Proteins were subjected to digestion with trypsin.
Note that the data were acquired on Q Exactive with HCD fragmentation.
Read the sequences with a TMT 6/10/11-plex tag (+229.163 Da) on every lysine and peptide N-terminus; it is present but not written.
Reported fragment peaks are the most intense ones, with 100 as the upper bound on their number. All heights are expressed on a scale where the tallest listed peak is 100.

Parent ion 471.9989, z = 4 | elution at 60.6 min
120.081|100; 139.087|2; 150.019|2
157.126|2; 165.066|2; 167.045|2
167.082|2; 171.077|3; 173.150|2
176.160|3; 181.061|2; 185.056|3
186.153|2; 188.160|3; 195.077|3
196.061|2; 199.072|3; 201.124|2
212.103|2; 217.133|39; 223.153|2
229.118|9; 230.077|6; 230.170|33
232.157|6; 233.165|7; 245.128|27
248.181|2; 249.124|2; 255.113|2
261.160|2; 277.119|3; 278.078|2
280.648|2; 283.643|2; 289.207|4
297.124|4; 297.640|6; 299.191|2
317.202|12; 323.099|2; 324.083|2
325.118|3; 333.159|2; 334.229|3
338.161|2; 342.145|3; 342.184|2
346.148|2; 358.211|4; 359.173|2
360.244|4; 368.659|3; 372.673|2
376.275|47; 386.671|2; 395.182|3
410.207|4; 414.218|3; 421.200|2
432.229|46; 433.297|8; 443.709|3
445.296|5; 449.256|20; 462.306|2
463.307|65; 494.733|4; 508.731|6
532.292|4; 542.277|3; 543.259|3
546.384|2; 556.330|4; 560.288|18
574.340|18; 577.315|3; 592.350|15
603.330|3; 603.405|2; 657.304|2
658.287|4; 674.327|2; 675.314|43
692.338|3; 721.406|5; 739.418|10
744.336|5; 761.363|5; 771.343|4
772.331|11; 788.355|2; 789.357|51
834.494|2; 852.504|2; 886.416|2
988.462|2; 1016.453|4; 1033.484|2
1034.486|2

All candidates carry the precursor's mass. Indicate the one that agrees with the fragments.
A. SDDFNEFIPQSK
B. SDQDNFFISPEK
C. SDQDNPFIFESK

C, peptide SDQDNPFIFESK.

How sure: 99%
What each peak is:
- 376.275: y1
- 463.307: y2
- 232.157: y2^2+
- 592.350: y3
- 739.418: y4
- 852.504: y5
- 317.202: b1
- 432.229: b2
- 560.288: b3
- 675.314: b4
- 789.357: b5
- 886.416: b6
- 1033.484: b7
- 445.296: y2-18
- 223.153: y2-18^2+
- 574.340: y3-18
- 721.406: y4-18
- 834.494: y5-18
- 414.218: b2-18
- 542.277: b3-18
- 543.259: b3-17
- 657.304: b4-18
- 658.287: b4-17
- 771.343: b5-18
- 772.331: b5-17
- 1016.453: b7-17
- 289.207: a1
- 532.292: a3
- 761.363: a5
- 212.103: int. NP
- 217.133: int. PF-28
- 230.077: int. DN
- 233.165: int. FI-28
- 245.128: int. PF
- 249.124: int. FE-28
- 261.160: int. FI
- 277.119: int. FE
- 358.211: int. PFI
- 359.173: int. NPF
- 120.081: immonium F
- 230.170: cleaved tag
- 1034.486: b7 isotope